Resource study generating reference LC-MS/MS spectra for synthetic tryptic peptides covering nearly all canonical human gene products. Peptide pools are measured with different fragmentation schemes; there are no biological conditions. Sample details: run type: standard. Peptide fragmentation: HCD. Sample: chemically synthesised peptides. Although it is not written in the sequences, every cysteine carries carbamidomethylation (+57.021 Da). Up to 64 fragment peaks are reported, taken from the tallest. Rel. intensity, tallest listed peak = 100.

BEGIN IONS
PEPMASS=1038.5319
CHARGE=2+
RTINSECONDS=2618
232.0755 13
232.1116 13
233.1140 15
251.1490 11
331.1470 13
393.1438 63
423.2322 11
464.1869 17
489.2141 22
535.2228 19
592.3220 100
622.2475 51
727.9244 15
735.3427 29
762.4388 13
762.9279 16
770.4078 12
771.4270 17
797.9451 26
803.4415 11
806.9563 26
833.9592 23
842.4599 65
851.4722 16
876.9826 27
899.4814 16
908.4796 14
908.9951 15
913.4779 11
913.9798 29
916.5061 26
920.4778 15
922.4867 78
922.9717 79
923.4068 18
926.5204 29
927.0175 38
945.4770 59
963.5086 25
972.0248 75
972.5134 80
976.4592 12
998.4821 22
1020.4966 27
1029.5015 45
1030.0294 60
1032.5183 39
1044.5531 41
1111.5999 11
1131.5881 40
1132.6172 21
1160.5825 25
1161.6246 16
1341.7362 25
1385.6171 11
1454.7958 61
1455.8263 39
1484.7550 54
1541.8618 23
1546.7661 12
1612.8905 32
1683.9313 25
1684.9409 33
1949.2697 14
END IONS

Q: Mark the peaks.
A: 233.11 = y2; 393.14 = y3; 464.19 = y4; 535.22 = y5; 622.25 = y6; 735.34 = y7; 945.48 = y9; 1032.52 = y10; 1160.58 = y11; 1484.76 = y14; 251.15 = b2; 592.32 = b5; 916.51 = b8; 1044.55 = b9; 1131.59 = b10; 1341.74 = b12; 1454.80 = b13; 727.92 = b13(2+); 1541.86 = b14; 771.43 = b14(2+); 1612.89 = b15; 806.96 = b15(2+); 1683.93 = b16; 842.46 = b16(2+); 922.49 = b17(2+); 972.02 = b18(2+); 899.48 = b8-NH3; 762.44 = b14-H2O(2+); 762.93 = b14-NH3(2+); 797.95 = b15-H2O(2+); 833.96 = b16-NH3(2+); 913.48 = b17-H2O(2+); 913.98 = b17-NH3(2+); 963.51 = b18-NH3(2+); 1030.03 = p-NH3(2+); 232.08 = internal AC; 331.15 = internal ACV; 1684.94 = b16 iso1

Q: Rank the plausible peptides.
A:
- IHNVQPNLQSPILSAACVD - 99%

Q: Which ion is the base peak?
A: m/z 592.3220 is b5: the first 5 residues (IHNVQ), charge 1+.